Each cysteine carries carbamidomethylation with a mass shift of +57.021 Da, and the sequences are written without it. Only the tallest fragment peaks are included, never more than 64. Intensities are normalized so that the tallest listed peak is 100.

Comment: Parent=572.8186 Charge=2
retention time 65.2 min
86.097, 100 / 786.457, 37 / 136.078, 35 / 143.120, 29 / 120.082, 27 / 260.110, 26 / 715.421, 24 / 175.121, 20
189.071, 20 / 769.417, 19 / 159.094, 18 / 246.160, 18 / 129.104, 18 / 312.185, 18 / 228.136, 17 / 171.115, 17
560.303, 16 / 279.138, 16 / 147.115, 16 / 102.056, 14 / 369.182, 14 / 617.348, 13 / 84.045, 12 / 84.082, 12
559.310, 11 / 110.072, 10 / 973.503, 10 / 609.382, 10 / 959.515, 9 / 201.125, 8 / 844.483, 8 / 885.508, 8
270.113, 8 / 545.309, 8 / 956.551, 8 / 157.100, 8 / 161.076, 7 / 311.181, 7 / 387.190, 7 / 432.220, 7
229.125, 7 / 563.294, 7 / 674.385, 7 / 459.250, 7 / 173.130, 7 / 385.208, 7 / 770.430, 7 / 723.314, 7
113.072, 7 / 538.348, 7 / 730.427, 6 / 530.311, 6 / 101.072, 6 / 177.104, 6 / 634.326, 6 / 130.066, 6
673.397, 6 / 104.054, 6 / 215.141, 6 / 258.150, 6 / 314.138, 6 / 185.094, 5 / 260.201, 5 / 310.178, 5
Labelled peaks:
y1: 175.12
y2: 246.16
y4: 432.22
y5: 545.31
y7: 715.42
y8: 786.46
y9: 885.51
y10: 956.55
b2: 189.07
b3: 260.11
y2-NH3: 229.13
y8-NH3: 769.42
y8-NH3^2: 385.21
a2: 161.08
internal VAG: 228.14
imm. L/I: 86.10
imm. M: 104.05
Call: GMAVAGLLADAR
Reliability: 0.99
Molecular formula: C48H85N15O15S; Precursor mass error: +13.6 ppm; Peptide ends: one end was not made by the enzyme

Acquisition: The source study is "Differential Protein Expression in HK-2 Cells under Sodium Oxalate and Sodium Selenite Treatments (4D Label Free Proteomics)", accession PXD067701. Material from Homo sapiens was analysed. Experimental condition: strain: HK-2; material: cells. Protease: trypsin. Spectra from Q Exactive, fragmentation method HCD.